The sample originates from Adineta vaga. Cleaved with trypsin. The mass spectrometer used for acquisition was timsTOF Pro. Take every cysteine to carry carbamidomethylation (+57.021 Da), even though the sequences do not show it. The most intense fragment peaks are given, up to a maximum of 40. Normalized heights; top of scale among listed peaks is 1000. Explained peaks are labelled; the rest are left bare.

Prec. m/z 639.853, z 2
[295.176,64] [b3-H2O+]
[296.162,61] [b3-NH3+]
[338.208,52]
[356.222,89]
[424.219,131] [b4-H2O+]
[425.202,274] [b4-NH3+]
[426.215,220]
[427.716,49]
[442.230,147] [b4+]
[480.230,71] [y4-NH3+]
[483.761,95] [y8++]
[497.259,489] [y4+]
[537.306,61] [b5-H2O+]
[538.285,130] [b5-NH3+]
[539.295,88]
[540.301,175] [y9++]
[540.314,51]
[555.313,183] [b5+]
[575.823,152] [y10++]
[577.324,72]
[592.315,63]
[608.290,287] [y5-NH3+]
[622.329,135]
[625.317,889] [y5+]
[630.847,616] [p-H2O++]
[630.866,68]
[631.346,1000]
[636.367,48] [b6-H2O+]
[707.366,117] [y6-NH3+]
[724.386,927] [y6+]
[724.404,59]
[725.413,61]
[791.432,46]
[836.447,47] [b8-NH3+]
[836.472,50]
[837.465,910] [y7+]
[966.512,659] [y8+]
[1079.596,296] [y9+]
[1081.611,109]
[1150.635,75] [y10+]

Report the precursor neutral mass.
The expression (m/z − 1.00728) × 2 evaluates to 1277.691 Da.

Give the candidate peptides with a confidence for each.
QALELVQAHNR (prob. 99%)

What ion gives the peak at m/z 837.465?
The signal at m/z 837.465 corresponds to y7+, namely the last 7 residues (LVQAHNR), charge 1+.

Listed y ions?
y4, y5, y6, y7, y8, y9 and y10.

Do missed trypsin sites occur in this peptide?
Missed sites: 0.